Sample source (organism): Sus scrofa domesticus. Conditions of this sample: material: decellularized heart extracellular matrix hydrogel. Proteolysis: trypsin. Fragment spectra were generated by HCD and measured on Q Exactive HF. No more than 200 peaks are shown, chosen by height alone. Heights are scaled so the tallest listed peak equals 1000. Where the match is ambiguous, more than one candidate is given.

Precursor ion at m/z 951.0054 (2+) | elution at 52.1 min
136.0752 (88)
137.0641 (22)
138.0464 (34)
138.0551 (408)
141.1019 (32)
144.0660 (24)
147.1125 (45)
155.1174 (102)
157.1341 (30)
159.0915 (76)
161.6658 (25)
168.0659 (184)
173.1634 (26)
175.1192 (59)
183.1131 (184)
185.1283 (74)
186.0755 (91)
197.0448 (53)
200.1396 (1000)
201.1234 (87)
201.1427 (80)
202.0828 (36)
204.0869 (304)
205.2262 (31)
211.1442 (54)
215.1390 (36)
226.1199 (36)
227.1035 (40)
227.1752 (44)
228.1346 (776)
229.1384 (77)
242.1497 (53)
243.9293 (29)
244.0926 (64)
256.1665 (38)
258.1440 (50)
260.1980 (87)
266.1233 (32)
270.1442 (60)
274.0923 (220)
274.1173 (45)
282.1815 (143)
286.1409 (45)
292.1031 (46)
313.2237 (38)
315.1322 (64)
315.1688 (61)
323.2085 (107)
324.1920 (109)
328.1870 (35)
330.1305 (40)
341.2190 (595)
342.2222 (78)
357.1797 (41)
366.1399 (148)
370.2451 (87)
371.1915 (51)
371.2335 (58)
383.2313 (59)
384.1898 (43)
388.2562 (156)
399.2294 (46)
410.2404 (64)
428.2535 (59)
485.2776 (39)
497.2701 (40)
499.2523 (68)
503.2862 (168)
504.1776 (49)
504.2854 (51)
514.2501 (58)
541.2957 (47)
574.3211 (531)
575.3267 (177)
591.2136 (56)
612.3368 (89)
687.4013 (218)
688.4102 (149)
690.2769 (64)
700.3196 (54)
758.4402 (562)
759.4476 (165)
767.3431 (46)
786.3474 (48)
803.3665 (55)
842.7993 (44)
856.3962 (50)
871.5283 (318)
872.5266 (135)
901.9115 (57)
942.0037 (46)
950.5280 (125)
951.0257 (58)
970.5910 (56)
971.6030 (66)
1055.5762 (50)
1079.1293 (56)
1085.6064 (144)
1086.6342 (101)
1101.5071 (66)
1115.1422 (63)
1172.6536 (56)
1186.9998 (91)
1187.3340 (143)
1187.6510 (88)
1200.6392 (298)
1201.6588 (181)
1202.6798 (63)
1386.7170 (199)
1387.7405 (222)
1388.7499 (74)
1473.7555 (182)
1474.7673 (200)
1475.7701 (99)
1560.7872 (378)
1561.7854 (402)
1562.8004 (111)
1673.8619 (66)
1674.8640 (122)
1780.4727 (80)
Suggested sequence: NLLSSWDDVIAIADQLK (very high, 99%)
Modifications: none | Molecular formula: C85H137N21O28 | Explained intensity: 65% | Cleavages seen: 15 of 16 | Neutral mass: 1899.996 Da | Stretches of unproven order: N1-L2
Assigned peaks: 147.1125 y1 | 157.1341 internal IA-CO | 159.0915 immonium W | 183.1131 internal LS-H2O | 185.1283 internal IA | 200.1396 a2 | 201.1234 internal LS | 201.1427 a2 13C | 227.1752 internal LL | 228.1346 b2 | 229.1384 b2 13C | 242.1497 internal QL | 244.0926 internal DQ | 256.1665 internal AIA | 260.1980 y2 | 274.1173 internal SW | 313.2237 a3 | 315.1322 internal ADQ | 323.2085 b3-H2O | 324.1920 b3-NH3 | 328.1870 internal DVI | 330.1305 internal DDV | 341.2190 b3 | 342.2222 b3 13C | 370.2451 y3-H2O | 371.1915 internal AIAD | 371.2335 y3-NH3 | 388.2562 y3 | 410.2404 b4-H2O | 428.2535 b4 | 485.2776 y4-H2O | 497.2701 b5-H2O | 503.2862 y4 | 504.2854 y4 13C | 574.3211 y5 | 575.3267 y5 13C | 687.4013 y6 | 688.4102 y6 13C | 758.4402 y7 | 759.4476 y7 13C | 871.5283 y8 | 872.5266 y8 13C | 942.0037 p-H2O++ | 970.5910 y9 | 971.6030 y9 13C | 1085.6064 y10 | 1200.6392 y11 | 1386.7170 y12 | 1473.7555 y13 | 1474.7673 y13 13C | 1475.7701 y13 13C2 | 1560.7872 y14 | 1561.7854 y14 13C | 1562.8004 y14 13C2 | 1673.8619 y15 | 1674.8640 y15 13C